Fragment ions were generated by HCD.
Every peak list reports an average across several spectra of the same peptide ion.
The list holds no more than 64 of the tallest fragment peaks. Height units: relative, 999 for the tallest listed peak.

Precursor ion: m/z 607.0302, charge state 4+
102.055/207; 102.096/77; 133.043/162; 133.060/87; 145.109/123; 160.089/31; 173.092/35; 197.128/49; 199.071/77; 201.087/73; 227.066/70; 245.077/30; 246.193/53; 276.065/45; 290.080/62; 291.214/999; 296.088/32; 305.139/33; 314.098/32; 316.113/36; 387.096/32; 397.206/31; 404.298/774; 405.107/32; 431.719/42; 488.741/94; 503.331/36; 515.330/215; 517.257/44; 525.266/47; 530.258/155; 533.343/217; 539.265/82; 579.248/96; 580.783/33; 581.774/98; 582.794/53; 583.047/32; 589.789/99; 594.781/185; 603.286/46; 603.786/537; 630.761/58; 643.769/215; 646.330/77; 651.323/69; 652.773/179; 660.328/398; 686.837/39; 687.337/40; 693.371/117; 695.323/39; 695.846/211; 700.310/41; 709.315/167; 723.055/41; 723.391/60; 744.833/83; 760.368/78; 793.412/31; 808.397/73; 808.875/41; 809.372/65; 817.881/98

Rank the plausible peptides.
[+144.1021]-C[+57.0215]SK[+144.1021]ES[+79.9663]NTELAEDC[+57.0215]EIK[+144.1021], 0.95

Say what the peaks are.
immonium E 102.055, immonium C(cam) 133.043, cleaved tag 145.109, internal AE-CO 173.092, internal AE 201.087, internal ED-H2O 227.066, internal ED 245.077, internal DC[+57.0215] 276.065, internal C[+57.0215]E 290.080, y1 291.214, b1 305.139, internal AED 316.113, internal EDC[+57.0215]-H2O 387.096, b4²⁺ 397.206, y2 404.298, internal EDC[+57.0215] 405.107, b5-H3PO4²⁺ 431.719, b6-H3PO4²⁺ 488.741, y3-H2O 515.330, y3 533.343, b7-H3PO4²⁺ 539.265, b7-H2O²⁺ 579.248, b8-H3PO4²⁺ 603.786, b8-H2O²⁺ 643.769, b8²⁺ 652.773, b9-H3PO4²⁺ 660.328, y4 693.371, b10-H3PO4²⁺ 695.846, b9-H2O²⁺ 700.310, b9²⁺ 709.315, b10²⁺ 744.833, b11-H3PO4²⁺ 760.368, b4 793.412, y5 808.397, b12-H3PO4²⁺ 817.881

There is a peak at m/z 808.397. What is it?
At m/z 808.397 the ion is y5, which denotes the last 5 residues (DCEIK), charge 1+.